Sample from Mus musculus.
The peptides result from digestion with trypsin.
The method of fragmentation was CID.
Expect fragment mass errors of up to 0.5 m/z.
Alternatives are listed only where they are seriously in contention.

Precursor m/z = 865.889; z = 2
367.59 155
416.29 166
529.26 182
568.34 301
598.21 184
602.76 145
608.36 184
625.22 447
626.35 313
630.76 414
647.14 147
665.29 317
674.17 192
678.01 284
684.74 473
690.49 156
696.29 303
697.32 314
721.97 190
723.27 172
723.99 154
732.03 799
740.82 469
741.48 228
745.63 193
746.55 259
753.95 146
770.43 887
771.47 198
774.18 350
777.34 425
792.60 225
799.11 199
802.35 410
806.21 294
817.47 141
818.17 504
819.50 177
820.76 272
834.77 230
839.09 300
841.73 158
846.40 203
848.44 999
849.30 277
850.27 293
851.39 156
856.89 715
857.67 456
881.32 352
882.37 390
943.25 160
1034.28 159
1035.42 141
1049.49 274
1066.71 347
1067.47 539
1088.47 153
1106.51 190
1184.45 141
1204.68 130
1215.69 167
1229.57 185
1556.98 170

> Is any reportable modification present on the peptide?
No, none.

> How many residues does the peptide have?
16 residues.

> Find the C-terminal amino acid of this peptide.
R = arginine.

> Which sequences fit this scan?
{"YSGYGHGQGQAGHQQR": "99%"}

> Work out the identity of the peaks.
568.34 is y4 | 625.22 is y5 | 630.76 is y12(2+) | 647.14 is b6-18 | 665.29 is b6 | 696.29 is y6 | 740.82 is y14(2+) | 806.21 is y7-18 | 850.27 is b8 | 851.39 is b8 M+1 | 856.89 is parent-18(2+) | 881.32 is y8 | 1049.49 is y10-17 | 1066.71 is y10 | 1088.47 is b11-18 | 1106.51 is b11

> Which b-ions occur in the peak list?
b6, b8 and b11.

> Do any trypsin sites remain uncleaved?
None.